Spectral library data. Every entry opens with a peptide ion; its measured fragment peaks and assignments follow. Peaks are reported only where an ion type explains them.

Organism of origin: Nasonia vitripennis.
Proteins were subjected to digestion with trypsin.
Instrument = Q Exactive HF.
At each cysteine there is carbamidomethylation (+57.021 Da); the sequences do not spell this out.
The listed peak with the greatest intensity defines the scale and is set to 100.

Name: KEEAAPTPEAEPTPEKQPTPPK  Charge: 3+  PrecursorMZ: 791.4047
171.11, 16 y3 2+
199.11, 25 internal-PT
227.10, 22 internal-PE
240.13, 20 b2-H2O
244.17, 19 y2
298.14, 18 internal-PEA
341.22, 100 y3
387.19, 9 b3
427.18, 24 internal-PEAE
458.22, 11 b4
477.23, 10 b9 2+
511.29, 53 y9 2+
529.26, 47 b5
539.32, 14 y5
601.33, 9 y11-H2O 2+
610.34, 39 y11 2+
625.28, 19 internal-PTPEAE
681.36, 16 internal-PTPEKQ
709.35, 12 b7-H2O
727.36, 49 b7
785.40, 11 p-H2O 3+
785.73, 19 p-NH3 3+
795.47, 11 y7
823.42, 34 y15 2+
922.47, 42 y17 2+
953.46, 24 b9
957.99, 12 y18 2+
1016.50, 15 b19 2+
1021.56, 80 y9
1024.49, 23 b10
1058.03, 15 y20 2+
1153.53, 74 b11
1219.66, 86 y11
1351.62, 15 b13
Match probability: 99%

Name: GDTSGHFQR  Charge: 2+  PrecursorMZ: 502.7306
74.06, 52 imm(T)
110.07, 26 imm(H)
145.06, 21 a2
173.06, 30 b2
175.12, 51 y1
256.09, 17 b3-H2O
274.10, 20 b3
294.16, 44 y4 2+
303.18, 28 y2
322.67, 38 y5 2+
366.18, 47 y6 2+
407.70, 27 y7-H2O 2+
416.71, 100 y7 2+
450.25, 70 y3
474.22, 16 y8 2+
493.72, 33 p-H2O 2+
587.30, 41 y4
644.33, 78 y5
731.36, 73 y6
832.40, 15 y7
Match probability: 99%

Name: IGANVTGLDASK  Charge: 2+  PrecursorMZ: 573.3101
84.08, 13 imm(K-NH3)
86.10, 100 imm(L/I)
129.10, 31 y1-H2O
130.09, 6 y1-NH3
147.11, 12 y1
171.11, 24 b2
186.09, 9 internal-AN
234.14, 10 y2
242.15, 7 b3
305.18, 6 y3
356.19, 6 b4
420.21, 7 y4
590.31, 16 y6
691.36, 43 y7
790.43, 11 y8
904.47, 10 y9
1032.54, 16 y11
Match probability: 99%

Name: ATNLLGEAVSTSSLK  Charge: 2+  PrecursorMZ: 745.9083
129.10, 5 y1-H2O
147.11, 3 y1
155.08, 6 b2-H2O
200.14, 14 internal-NL-CO
216.10, 4 internal-TN
228.13, 10 internal-NL
269.12, 21 b3-H2O
287.13, 40 b3
329.18, 5 internal-TNL
341.22, 7 internal-NLL
347.23, 6 y3
357.17, 4 internal-GEAV
372.22, 24 a4
382.21, 4 b4-H2O
400.22, 31 b4
434.26, 6 y4
485.31, 6 a5
496.28, 4 b5-NH3
513.30, 6 b5
535.31, 7 y5
622.34, 18 y6
721.41, 11 y7
792.44, 18 y8
921.49, 14 y9
960.50, 6 y10-H2O
978.51, 100 y10
1091.59, 50 y11
1204.67, 8 y12
Match probability: 99%

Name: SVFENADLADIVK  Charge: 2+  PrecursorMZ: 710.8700
120.08, 100 imm(F)
129.10, 8 y1-H2O
130.09, 7 y1-NH3
147.11, 16 y1
159.11, 100 a2
186.09, 7 internal-NA
187.11, 53 b2
246.18, 15 y2
249.12, 37 internal-FE-CO
277.12, 42 internal-FE
300.15, 5 internal-ADL
316.16, 2 b3-H2O
334.18, 17 b3
359.26, 9 y3
391.16, 12 internal-FEN
415.18, 7 internal-DLAD
462.20, 5 internal-FENA
463.22, 2 b4
474.29, 15 y4
545.33, 20 y5
658.41, 20 y6
773.44, 36 y7
844.47, 30 y8
941.49, 8 y9-NH3
958.52, 61 y9
1069.55, 7 y10-H2O
1070.54, 6 y10-NH3
1087.56, 35 y10
1234.63, 32 y11
Match probability: 99%